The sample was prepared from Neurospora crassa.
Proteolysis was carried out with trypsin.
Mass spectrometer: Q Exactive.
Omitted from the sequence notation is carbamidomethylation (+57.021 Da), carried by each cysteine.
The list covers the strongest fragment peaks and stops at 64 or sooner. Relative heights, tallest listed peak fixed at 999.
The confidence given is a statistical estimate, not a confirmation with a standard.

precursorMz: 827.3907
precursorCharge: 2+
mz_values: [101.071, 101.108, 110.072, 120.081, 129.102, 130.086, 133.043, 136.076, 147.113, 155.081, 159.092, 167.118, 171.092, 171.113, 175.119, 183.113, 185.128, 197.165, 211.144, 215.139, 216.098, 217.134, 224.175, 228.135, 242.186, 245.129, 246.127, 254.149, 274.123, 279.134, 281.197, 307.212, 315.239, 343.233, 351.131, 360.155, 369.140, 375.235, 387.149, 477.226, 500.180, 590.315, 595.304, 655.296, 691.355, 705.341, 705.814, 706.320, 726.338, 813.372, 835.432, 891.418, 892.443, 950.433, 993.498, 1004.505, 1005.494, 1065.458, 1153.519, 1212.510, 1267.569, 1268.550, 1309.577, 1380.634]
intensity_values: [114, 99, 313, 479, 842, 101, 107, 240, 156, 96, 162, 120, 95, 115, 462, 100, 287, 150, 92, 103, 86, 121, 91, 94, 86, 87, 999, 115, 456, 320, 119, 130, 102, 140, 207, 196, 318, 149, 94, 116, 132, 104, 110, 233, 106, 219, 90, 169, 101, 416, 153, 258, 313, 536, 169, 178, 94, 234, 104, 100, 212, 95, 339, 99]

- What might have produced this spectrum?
  CIINCTGPFTDSIR (0.99)

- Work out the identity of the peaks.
  y(1) = 175.119; y(3) = 375.235; y(7) = 835.432; y(8) = 892.443; y(9) = 993.498; y(10) = 1153.519; y(11) = 1267.569; y(12) = 1380.634; b(2) = 274.123; a(1) = 133.043; a(2) = 246.127; immonium F = 120.081

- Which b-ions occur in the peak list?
  b2.

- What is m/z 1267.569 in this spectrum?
  That's y(11) at m/z 1267.569, in other words the last 11 residues (NCTGPFTDSIR), charge 1+.

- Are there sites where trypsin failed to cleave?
  The peptide contains none.

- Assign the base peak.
  m/z 246.127 is identified as a(2), representing the first 2 residues (CI), charge 1+, minus CO.